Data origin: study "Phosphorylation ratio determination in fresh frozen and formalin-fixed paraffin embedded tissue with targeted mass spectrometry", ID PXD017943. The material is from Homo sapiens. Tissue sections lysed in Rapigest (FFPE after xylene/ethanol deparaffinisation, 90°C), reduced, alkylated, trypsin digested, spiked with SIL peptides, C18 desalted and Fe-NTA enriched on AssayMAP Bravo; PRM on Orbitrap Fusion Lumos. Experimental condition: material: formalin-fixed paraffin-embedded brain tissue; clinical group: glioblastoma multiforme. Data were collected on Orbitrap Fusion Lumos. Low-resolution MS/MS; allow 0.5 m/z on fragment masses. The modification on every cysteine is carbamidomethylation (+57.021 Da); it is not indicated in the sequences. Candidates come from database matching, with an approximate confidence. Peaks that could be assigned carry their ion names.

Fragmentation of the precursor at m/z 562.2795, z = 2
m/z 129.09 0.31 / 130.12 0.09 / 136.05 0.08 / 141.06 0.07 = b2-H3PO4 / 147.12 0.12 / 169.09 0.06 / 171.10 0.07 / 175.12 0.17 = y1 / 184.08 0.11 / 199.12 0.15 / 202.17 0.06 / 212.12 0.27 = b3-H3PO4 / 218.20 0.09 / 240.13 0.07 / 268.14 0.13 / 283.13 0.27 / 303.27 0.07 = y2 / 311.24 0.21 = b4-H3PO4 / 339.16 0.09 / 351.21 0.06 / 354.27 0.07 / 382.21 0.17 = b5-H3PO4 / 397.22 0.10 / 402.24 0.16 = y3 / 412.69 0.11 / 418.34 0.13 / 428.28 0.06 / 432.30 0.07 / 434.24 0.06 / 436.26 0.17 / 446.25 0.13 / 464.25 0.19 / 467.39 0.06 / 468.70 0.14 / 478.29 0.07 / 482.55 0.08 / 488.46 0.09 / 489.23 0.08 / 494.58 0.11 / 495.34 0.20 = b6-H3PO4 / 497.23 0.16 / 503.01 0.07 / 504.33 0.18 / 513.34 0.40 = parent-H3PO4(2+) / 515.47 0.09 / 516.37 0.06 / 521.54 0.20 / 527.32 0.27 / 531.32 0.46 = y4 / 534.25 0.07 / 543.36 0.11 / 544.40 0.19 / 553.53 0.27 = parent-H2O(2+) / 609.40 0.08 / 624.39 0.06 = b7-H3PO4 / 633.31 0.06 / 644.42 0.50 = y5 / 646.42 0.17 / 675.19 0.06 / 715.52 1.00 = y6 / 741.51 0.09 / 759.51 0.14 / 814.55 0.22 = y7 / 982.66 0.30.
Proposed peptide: AS[Phospho]AVALEVQR (99%)
PTMs: phosphorylation on S2
Mass error: +0.9 ppm
Bond coverage: 7 of 9
Source protein: Eukaryotic elongation factor 2 kinase (EEF2K, O00418)
Species: Homo sapiens
Stretches of unproven order: A1-A3